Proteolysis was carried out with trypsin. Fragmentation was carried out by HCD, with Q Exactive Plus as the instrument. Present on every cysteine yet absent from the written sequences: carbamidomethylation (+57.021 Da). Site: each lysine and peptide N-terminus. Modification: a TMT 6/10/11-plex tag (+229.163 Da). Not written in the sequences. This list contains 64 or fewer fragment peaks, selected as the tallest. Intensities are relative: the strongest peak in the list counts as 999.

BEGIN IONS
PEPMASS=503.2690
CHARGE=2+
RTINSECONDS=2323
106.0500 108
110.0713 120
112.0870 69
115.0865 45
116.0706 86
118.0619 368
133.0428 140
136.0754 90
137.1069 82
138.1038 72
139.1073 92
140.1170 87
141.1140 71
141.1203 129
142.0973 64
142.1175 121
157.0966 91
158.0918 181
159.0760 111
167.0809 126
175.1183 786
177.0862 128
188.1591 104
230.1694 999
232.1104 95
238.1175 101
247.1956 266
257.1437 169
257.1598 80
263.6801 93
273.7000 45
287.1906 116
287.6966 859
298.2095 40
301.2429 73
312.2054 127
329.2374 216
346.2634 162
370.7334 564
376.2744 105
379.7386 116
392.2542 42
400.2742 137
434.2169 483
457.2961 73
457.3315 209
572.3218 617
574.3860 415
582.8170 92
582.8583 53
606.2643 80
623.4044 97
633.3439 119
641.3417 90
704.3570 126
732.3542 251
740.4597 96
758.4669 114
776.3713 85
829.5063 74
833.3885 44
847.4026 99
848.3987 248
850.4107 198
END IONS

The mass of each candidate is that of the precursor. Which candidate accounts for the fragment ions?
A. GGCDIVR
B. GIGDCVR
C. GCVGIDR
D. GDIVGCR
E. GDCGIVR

The answer is B, GIGDCVR.

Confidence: 98%
Assignments:
whole tag	230.1694
y1	175.1183
b4	572.3218
y3	434.2169
b5	732.3542
y1-NH3	158.0918
imm. C(cam)	133.0428
b2	400.2742
a5	704.3570
b1	287.1906
y2-NH3	257.1598
y5	606.2643
b3	457.2961
imm. R-NH3	112.0870